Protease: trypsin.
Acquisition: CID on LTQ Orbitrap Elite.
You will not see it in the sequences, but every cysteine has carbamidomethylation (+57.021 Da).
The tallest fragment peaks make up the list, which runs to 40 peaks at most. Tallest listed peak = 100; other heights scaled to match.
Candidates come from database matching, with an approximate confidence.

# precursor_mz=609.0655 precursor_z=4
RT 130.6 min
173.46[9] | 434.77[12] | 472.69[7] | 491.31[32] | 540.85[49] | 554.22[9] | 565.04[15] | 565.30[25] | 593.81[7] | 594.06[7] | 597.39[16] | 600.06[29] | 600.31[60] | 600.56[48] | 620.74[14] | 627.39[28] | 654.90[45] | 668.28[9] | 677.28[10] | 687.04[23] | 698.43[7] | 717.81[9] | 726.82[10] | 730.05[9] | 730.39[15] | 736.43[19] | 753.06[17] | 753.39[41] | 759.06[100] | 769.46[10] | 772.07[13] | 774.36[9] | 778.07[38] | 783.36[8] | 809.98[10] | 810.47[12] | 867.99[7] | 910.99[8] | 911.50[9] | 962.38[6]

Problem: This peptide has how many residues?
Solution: A total of 22 residues.

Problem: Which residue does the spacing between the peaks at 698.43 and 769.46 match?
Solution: The residue mass of alanine (A) is 71.04, which matches the gap of 71.03.

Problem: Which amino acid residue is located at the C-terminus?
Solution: K, that is, lysine.

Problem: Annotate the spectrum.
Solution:
y8 2+ 434.77
b9-H2O 2+ 472.69
y9 2+ 491.31
y10 2+ 540.85
b10-H2O 2+ 554.22
y11 2+ 597.39
b11 2+ 620.74
y5 627.39
y12 2+ 654.90
b12-H2O 2+ 668.28
b12 2+ 677.28
y18 3+ 687.04
y6 698.43
b13-H2O 2+ 717.81
b13 2+ 726.82
y19 3+ 730.05
y19 3+ 13C 730.39
y13 2+ 736.43
y20 3+ 759.06
y7 769.46
b14-H2O 2+ 774.36
y21 3+ 778.07
b14 2+ 783.36
y14 2+ 809.98
y14 2+ 13C 810.47
y16 2+ 910.99
y16 2+ 13C 911.50
b9 962.38

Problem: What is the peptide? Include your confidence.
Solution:
1. TGSETHSDFYDIVLVAAPLNRK	firm